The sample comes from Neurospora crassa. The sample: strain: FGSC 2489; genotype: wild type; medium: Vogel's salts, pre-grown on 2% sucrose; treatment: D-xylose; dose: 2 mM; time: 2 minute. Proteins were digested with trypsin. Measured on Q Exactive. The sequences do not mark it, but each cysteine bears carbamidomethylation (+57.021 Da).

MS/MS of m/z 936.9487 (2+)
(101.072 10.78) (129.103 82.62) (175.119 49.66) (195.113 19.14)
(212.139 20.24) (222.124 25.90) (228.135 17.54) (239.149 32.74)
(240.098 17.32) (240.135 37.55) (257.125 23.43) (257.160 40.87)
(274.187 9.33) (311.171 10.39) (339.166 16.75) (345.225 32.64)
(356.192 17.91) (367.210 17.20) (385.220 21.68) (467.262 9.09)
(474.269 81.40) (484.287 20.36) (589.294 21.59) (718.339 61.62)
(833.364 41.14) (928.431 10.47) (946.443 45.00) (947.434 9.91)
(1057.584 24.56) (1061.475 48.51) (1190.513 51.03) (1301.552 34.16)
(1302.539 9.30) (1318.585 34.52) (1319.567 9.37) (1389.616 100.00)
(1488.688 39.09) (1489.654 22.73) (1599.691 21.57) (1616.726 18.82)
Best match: KQQVAQEDIDEDEAVR
Estimated confidence: high
Mods: none; Molecular formula: C76H125N23O32; Backbone bonds with an ion: 14 of 15; Measured neutral mass: 1871.883 Da
Ion assignments: 101.072 imm. Q; 175.119 y1; 228.135 int. QV; 239.149 b2-18; 240.135 b2-17; 257.125 int. QQ; 257.160 b2; 274.187 y2; 345.225 y3; 356.192 int. QQV; 367.210 b3-18; 385.220 b3; 467.262 b4-17; 474.269 y4; 484.287 b4; 589.294 y5; 718.339 y6; 833.364 y7; 928.431 parent-17(2+); 946.443 y8; 1061.475 y9; 1190.513 y10; 1301.552 y11-17; 1318.585 y11; 1389.616 y12; 1488.688 y13; 1599.691 b14; 1616.726 y14